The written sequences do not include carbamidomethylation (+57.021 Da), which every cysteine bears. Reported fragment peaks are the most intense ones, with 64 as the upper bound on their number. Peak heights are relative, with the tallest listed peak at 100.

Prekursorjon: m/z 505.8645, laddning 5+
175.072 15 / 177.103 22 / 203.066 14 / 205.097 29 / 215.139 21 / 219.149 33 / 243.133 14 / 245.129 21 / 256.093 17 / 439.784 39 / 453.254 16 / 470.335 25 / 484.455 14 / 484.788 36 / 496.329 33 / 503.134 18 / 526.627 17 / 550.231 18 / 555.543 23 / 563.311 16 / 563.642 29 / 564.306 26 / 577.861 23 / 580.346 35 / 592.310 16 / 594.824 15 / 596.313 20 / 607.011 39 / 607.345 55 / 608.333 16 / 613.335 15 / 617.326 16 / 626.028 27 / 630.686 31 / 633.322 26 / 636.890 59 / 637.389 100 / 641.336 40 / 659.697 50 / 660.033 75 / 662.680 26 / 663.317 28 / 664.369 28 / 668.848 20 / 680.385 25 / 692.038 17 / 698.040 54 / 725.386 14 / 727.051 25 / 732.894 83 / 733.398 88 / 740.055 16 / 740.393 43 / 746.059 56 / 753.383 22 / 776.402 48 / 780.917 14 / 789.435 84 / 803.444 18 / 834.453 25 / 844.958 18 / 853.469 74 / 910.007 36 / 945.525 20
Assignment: (+43.01)-VFGSDSALQIHLRSHTGERPFK (very strong, 99%)
Chemical formula: C111H173N35O33; Theoretical neutral mass: 2524.2935 Da; Precursor error: -2.9 ppm; Explained intensity: 43%
Ion assignments:
526.627,y(13)+++
607.011,y(15)+++
607.345,y(15)+++ isotope
630.686,y(16)+++
659.697,y(17)+++
660.033,y(17)+++ isotope
664.369,y(11)++
698.040,y(18)+++
725.386,b(13)-H2O++
727.051,y(19)+++
732.894,y(12)++
733.398,y(6)
746.059,y(20)+++
780.917,y(13)-NH3++
789.435,y(13)++
834.453,y(7)
844.958,y(14)-NH3++
853.469,y(14)++
910.007,y(15)++
945.525,y(16)++

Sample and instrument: Species: Homo sapiens. The study identifies SUMO-2 target proteins whose SUMOylation changes under replication stress in human cells. U2OS cells expressing His10-SUMO-2 were treated with hydroxyurea for 0, 2 or 24 hours, with parental U2OS cells as purification control, in five biological replicates; a site-specific approach mapped SUMO-2 acceptor lysines. Recorded for this sample: strain: U2OS; treatment: hydroxyurea; time: 24 h; extract: His10-SUMO-2 conjugate purification (denaturing). Digest: trypsin. Fragmentation used: HCD.